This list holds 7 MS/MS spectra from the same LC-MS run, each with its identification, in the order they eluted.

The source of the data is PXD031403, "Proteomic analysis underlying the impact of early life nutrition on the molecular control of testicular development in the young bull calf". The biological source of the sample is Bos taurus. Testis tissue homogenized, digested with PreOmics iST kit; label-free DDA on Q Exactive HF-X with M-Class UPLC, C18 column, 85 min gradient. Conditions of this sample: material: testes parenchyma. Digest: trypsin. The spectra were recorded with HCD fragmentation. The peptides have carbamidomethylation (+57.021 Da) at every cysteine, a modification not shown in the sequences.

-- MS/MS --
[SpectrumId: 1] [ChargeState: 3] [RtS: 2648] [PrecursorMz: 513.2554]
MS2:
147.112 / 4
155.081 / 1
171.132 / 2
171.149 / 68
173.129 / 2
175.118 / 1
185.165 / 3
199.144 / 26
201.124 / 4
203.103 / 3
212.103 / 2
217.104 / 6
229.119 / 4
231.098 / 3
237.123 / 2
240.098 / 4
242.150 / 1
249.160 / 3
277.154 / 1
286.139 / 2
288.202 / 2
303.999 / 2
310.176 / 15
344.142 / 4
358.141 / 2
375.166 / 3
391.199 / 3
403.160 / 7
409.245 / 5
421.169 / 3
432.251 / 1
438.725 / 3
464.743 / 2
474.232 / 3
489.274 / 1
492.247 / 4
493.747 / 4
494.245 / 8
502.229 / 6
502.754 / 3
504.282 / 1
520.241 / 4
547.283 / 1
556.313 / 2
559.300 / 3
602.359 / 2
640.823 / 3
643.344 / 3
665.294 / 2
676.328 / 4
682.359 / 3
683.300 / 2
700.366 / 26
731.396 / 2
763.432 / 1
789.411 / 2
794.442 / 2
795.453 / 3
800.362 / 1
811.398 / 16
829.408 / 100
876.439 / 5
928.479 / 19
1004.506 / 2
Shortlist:
  EQYLQSIEDREK - 90%
Precursor error: +1.5 ppm | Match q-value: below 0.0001
What each peak is: 494.25 -> y8-NH3++; 403.16 -> b3-H2O; 876.44 -> y7; 147.11 -> y1; 676.33 -> y5; 493.75 -> y8-H2O++; 240.10 -> b2-H2O; 640.82 -> y10++; 559.30 -> y9++; 421.17 -> b3; 502.75 -> y8++; 438.73 -> y7++; 1004.51 -> y8; 789.41 -> y6; 432.25 -> y3; 547.28 -> y4

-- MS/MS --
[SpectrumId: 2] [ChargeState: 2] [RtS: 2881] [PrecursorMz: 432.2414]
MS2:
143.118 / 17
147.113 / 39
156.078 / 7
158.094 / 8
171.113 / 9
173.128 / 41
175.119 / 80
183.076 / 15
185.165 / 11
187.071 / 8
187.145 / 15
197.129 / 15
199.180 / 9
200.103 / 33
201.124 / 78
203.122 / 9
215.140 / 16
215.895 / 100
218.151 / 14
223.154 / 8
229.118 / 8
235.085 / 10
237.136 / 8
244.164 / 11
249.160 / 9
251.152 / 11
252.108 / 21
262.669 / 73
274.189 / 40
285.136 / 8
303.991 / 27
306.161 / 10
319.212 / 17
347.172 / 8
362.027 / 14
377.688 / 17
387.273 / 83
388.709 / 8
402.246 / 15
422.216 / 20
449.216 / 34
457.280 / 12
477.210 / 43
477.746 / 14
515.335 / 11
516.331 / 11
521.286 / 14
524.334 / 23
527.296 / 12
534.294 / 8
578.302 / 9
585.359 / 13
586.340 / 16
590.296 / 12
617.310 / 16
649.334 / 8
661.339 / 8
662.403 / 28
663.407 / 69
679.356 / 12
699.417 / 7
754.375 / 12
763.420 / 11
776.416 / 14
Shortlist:
  (pyro)-QDLHLVR - 99%
Precursor error: +2.5 ppm | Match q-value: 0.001
What each peak is: 387.27 -> y3; 175.12 -> y1; 262.67 -> y4++; 477.21 -> b4; 274.19 -> y2; 449.22 -> a4; 524.33 -> y4; 319.21 -> y5++; 590.30 -> b5; 158.09 -> y1-NH3
Apparently also in the isolation window: NHVAVPTHFFK (3+), giving 147.11 -> y1; 252.11 -> b2; 422.22 -> b4; 521.29 -> b5; 679.36 -> y5; 776.42 -> y6

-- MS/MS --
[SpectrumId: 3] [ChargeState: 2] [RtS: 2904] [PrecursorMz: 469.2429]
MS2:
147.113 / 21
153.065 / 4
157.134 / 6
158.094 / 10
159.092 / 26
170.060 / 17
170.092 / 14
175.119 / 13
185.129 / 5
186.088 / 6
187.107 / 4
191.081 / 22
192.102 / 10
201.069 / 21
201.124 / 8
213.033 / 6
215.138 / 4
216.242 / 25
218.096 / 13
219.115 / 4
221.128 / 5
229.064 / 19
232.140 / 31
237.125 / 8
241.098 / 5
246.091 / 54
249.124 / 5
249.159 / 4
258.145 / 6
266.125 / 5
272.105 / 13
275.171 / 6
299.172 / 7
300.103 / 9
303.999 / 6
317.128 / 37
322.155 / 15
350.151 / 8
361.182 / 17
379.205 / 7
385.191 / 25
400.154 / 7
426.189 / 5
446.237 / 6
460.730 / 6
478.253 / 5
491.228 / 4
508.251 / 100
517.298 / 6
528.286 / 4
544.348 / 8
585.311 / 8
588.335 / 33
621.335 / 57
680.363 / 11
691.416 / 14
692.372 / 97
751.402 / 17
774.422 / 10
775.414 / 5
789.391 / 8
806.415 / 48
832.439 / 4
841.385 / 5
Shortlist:
  YWALEQK - 90%
Precursor error: +0.8 ppm | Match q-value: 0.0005
What each peak is: 588.34 -> y5; 159.09 -> imm. W; 147.11 -> y1; 322.16 -> a2; 774.42 -> y6; 350.15 -> b2; 460.73 -> prec-NH3++; 275.17 -> y2; 517.30 -> y4; 258.15 -> y2-NH3
Apparently also in the isolation window: MNALFEGR (2+), giving 175.12 -> y1; 232.14 -> y2; 246.09 -> b2; 317.13 -> b3; 361.18 -> y3; 508.25 -> y4; 621.34 -> y5; 692.37 -> y6; 806.42 -> y7

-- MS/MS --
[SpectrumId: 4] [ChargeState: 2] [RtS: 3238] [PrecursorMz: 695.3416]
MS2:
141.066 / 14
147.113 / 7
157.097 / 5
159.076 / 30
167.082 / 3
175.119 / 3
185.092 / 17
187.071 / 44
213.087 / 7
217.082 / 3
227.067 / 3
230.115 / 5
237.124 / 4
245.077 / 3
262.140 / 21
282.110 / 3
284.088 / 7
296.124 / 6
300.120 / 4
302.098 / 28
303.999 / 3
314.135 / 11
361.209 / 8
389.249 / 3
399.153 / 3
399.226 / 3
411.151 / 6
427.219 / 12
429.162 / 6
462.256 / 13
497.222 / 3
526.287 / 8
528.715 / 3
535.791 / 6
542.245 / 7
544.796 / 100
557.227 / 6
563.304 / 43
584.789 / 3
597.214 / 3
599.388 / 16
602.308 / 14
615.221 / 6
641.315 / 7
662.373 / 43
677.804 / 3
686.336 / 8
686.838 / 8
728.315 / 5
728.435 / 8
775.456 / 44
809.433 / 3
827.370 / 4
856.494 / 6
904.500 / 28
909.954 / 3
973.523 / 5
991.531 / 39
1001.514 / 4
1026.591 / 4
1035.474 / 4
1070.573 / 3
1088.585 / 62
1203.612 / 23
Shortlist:
  GEDPSELVTTVDK - 99%
Precursor error: +1.1 ppm | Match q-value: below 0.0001
What each peak is: 544.80 -> y10++; 1088.59 -> y10; 187.07 -> b2; 775.46 -> y7; 563.30 -> y5; 662.37 -> y6; 991.53 -> y9; 159.08 -> a2; 904.50 -> y8; 302.10 -> b3; 1203.61 -> y11; 262.14 -> y2; 185.09 -> internal PS; 602.31 -> y11++; 462.26 -> y4; 427.22 -> internal PSEL; 314.14 -> internal PSE; 361.21 -> y3; 526.29 -> internal PSELV; 686.84 -> prec-H2O++ 13C; 686.34 -> prec-H2O++; 213.09 -> internal DP; 147.11 -> y1; 284.09 -> b3-H2O; 296.12 -> internal PSE-H2O; 535.79 -> y10-H2O++; 615.22 -> b6; 429.16 -> internal EDPS; 728.32 -> b7; 157.10 -> internal PS-CO; 973.52 -> y9-H2O; 300.12 -> internal DPS; 1070.57 -> y10-H2O; 167.08 -> internal PS-H2O; 227.07 -> internal ED-H2O; 245.08 -> internal ED; 282.11 -> internal DPS-H2O; 217.08 -> internal SE; 399.15 -> b4; 597.21 -> b6-H2O

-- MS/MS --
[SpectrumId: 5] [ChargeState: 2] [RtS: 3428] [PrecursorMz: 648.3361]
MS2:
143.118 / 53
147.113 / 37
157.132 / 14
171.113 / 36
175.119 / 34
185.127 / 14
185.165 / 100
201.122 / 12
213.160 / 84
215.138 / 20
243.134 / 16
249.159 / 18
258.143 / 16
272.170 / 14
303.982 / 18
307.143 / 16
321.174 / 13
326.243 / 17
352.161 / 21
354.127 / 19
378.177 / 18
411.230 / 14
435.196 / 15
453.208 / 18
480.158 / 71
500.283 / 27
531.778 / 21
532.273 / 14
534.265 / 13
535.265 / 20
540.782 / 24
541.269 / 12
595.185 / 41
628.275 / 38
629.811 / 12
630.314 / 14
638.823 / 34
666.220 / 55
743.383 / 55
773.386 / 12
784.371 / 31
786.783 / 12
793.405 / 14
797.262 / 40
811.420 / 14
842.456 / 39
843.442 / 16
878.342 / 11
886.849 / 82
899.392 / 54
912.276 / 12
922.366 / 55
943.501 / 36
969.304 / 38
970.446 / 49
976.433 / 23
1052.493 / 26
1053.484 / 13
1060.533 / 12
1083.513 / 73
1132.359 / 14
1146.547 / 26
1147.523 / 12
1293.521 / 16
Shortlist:
  LVLADGVSYACK - 99%
Precursor error: -1.1 ppm | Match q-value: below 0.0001
What each peak is: 185.17 -> a2; 213.16 -> b2; 1083.51 -> y10; 899.39 -> y8; 628.28 -> y5; 147.11 -> y1; 784.37 -> y7; 378.18 -> y3; 326.24 -> b3; 307.14 -> y2

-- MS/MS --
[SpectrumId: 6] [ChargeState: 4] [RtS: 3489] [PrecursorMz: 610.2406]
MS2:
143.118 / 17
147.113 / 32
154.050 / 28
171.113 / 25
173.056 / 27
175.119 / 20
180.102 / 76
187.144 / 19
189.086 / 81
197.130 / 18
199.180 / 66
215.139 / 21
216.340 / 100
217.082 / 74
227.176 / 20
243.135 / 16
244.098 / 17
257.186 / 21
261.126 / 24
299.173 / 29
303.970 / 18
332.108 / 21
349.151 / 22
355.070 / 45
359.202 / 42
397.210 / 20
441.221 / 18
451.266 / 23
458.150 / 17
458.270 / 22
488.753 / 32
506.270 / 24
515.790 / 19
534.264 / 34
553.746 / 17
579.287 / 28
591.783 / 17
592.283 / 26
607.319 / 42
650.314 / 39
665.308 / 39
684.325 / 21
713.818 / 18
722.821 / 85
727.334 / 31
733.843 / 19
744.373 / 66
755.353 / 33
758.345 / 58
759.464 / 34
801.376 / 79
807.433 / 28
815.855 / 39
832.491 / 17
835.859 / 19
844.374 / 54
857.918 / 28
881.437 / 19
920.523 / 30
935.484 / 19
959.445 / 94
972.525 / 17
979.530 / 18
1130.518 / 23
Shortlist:
  SEDGSDCGDADFDWHHTFPSR - 99%
Precursor error: +1.3 ppm | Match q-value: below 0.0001
What each peak is: 722.82 -> y11++; 189.09 -> a2; 217.08 -> b2; 744.37 -> y6; 758.35 -> y12++; 844.37 -> y14++; 359.20 -> y3; 607.32 -> y5; 665.31 -> y10++; 815.86 -> y13++; 534.26 -> y8++; 506.27 -> y4; 332.11 -> b3; 175.12 -> y1; 835.86 -> y14-NH3++; 881.44 -> y7; 713.82 -> y11-H2O++; 441.22 -> y7++; 458.15 -> b5-H2O

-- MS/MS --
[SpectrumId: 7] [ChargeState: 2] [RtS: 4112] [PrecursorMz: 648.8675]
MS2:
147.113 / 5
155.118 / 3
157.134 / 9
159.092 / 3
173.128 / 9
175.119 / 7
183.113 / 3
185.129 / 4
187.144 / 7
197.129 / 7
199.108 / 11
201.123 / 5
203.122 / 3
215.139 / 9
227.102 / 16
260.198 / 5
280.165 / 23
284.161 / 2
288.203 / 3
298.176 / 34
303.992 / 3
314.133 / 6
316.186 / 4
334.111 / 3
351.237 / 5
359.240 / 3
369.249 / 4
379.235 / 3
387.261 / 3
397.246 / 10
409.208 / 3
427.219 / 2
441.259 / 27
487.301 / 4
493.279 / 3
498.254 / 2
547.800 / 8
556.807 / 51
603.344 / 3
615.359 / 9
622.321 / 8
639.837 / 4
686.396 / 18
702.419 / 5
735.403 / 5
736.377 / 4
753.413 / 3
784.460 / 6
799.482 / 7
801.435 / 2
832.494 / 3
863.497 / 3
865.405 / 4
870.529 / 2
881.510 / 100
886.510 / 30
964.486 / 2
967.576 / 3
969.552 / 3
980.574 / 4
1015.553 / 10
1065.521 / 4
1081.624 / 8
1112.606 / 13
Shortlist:
  ALPESLAQQALR - 99%
Precursor error: +0.5 ppm | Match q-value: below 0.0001
What each peak is: 556.81 -> y10++; 886.51 -> y8; 686.40 -> y6; 1112.61 -> y10; 1015.55 -> y9; 157.13 -> a2; 615.36 -> y5; 547.80 -> y10-H2O++; 799.48 -> y7; 175.12 -> y1; 314.13 -> internal PES; 185.13 -> b2; 487.30 -> y4; 359.24 -> y3; 288.20 -> y2; 427.22 -> internal LPES; 498.25 -> b5
Apparently also in the isolation window: LTTVPPNIAELK (2+), giving 147.11 -> y1; 215.14 -> b2; 260.20 -> y2; 316.19 -> b3; 784.46 -> y7; 881.51 -> y8; 980.57 -> y9; 1081.62 -> y10